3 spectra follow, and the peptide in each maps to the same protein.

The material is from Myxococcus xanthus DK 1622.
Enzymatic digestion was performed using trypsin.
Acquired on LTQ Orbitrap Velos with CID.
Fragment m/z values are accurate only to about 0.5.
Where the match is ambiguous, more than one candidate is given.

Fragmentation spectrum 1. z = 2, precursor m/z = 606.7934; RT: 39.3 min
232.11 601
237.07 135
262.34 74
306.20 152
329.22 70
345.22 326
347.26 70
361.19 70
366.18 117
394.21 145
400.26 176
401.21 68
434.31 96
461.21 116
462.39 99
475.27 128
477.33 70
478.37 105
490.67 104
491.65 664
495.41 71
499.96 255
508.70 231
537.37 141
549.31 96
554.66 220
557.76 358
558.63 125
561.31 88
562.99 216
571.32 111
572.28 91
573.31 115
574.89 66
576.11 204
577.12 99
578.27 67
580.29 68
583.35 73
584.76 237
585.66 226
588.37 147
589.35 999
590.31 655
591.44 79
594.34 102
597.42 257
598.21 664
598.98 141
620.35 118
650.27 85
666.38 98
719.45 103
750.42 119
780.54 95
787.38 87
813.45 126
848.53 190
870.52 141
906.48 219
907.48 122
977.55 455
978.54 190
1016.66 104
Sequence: VDQGFEHGPAR
Reliability: 99%
Fragment assignments: 598.21 (parent-H2O^2+), 499.96 (y9^2+), 400.26 (b4 or y4), 537.37 (y5), 870.52 (y8 or b8), 813.45 (y7 or b7), 666.38 (y6)

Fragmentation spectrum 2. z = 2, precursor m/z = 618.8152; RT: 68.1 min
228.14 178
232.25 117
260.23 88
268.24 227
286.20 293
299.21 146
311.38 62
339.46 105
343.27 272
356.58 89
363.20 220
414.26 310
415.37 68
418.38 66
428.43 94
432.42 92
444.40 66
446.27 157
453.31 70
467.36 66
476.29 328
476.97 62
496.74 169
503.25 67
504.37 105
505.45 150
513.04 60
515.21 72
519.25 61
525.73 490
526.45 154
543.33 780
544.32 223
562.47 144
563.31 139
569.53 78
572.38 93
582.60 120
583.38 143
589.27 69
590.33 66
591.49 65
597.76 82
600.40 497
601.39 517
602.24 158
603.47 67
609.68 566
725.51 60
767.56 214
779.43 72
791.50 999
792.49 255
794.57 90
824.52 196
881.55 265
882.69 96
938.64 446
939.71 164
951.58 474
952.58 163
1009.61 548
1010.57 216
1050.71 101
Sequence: INAGGGFGSIMGR
Reliability: 99%
Fragment assignments: 609.68 (parent-H2O^2+), 1009.61 (y11), 600.40 (b7-NH3), 938.64 (y10), 476.29 (y4), 881.55 (y9), 363.20 (y3), 1010.57 (y11 isotope), 767.56 (y7), 824.52 (y8), 228.14 (b2), 939.71 (y10 isotope), 505.45 (y11^2+), 299.21 (b3), 562.47 (y12^2+), 232.25 (y2), 339.46 (b4-NH3), 882.69 (y9 isotope), 453.31 (b6-NH3)

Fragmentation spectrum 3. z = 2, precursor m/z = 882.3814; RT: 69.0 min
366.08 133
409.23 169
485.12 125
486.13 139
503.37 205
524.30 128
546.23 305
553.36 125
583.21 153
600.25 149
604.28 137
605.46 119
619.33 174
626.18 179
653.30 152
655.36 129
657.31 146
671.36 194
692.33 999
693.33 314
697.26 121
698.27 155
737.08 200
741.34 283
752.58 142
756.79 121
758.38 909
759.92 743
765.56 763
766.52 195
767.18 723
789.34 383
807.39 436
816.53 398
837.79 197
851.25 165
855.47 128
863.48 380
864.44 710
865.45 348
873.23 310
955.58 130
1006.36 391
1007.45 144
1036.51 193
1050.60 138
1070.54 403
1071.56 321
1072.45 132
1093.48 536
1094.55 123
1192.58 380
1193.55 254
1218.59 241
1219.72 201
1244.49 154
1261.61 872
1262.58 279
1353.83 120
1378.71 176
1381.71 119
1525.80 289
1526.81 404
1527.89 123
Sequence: SFGPNPAGYDPDYHIN
Reliability: 99%
Fragment assignments: 758.38 (y6), 1261.61 (y11), 765.56 (y14^2+), 759.92 (b14^2+), 1093.48 (y9), 816.53 (b15^2+), 1006.36 (b10), 546.23 (y4), 741.34 (y6-NH3), 1262.58 (y11 isotope), 1218.59 (b12), 1219.72 (b12 isotope), 737.08 (y13^2+), 671.36 (b7), 1036.51 (y8), 1244.49 (y11-NH3), 583.21 (b6-NH3), 653.30 (b7-H2O), 600.25 (b6), 1007.45 (b10 isotope), 486.13 (b5-NH3), 366.08 (y3-NH3), 485.12 (b5-H2O), 1094.55 (y9 isotope), 1381.71 (b13)

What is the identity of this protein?
fructose-bisphosphate aldolase (MXAN_3743, Q1D5Z8).

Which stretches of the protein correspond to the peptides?
VDQGFEHGPAR (62-72), SFGPNPAGYDPDYHIN (73-88), INAGGGFGSIMGR (287-299).

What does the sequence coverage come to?
Together they cover 40 out of 324 residues (12%).